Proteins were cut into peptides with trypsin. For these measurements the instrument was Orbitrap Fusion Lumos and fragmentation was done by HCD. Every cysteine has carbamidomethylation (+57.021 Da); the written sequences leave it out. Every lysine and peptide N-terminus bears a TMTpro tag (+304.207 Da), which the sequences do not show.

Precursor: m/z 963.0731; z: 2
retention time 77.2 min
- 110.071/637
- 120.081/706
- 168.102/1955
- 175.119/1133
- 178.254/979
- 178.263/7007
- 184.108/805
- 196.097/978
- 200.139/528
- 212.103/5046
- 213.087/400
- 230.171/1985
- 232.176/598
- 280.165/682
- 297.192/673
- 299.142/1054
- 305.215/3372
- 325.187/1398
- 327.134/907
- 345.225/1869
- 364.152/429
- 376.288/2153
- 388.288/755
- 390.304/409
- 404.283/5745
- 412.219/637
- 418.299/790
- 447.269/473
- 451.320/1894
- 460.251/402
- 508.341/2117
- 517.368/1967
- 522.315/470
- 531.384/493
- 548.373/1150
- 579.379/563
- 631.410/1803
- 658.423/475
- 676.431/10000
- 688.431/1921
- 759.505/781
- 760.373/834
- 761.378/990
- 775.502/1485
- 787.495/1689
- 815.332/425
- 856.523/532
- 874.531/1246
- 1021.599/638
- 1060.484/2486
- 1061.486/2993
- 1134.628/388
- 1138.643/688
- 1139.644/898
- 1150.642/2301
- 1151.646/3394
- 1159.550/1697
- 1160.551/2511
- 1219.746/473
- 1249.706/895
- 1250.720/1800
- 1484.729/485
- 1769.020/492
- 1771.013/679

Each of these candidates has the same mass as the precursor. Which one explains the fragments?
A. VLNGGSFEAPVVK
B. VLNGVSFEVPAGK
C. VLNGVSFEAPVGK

(B)
Compare the matched b and y ions: 5 for A, 15 for B and 12 for C.

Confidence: firm
Fragment ions: F immonium 120.081; intact tag 305.215; int. VPAG 325.187; int. SFE 364.152; a(1) 376.288; b(1) 404.283; y(1) 451.320; y(2) 508.341; b(2) 517.368; y(3) 579.379; b(3) 631.410; y(4)-H2O 658.423; y(4) 676.431; b(4) 688.431; a(5) 759.505; y(5) 775.502; b(5) 787.495; b(6)-H2O 856.523; b(6) 874.531; b(7) 1021.599; y(8) 1138.643; y(8) M+1 1139.644; b(8) 1150.642; b(9) 1249.706